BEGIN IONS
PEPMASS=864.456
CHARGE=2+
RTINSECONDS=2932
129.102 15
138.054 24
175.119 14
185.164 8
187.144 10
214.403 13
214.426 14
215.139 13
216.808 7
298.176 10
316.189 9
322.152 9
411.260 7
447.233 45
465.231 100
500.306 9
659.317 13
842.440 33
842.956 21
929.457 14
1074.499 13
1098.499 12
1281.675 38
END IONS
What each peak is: 465.231 is y9^2; 447.233 is y4; 1281.675 is b13; 929.457 is y9; 175.119 is y1; 215.139 is b2; 659.317 is y6; 1098.499 is y11-NH3; 187.144 is a2; 298.176 is b3-H2O; 316.189 is b3; 500.306 is b5; 411.260 is b4-H2O
Leading candidate: TLTIALADGGRPDNTGR - 90%
Mods: none
Molecular formula: C71H122N24O26
Calculated monoisotopic mass: 1726.8962 Da
Explained intensity: 65%
Bond coverage: 7 of 16
From protein: Alanine--tRNA ligase (DPMN_169393, A0A9D4DV47)
Species: Dreissena polymorpha
Precursor neutral mass: 1726.897 Da
Order not shown by the fragments: T1-L2, I4-A5, L6-D8, G9-R11, P12-D13, N14-G16

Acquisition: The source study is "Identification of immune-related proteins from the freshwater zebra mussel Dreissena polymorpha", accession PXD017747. Sample species: Dreissena polymorpha. The proteins were cleaved with trypsin. Instrument used: Q Exactive HF.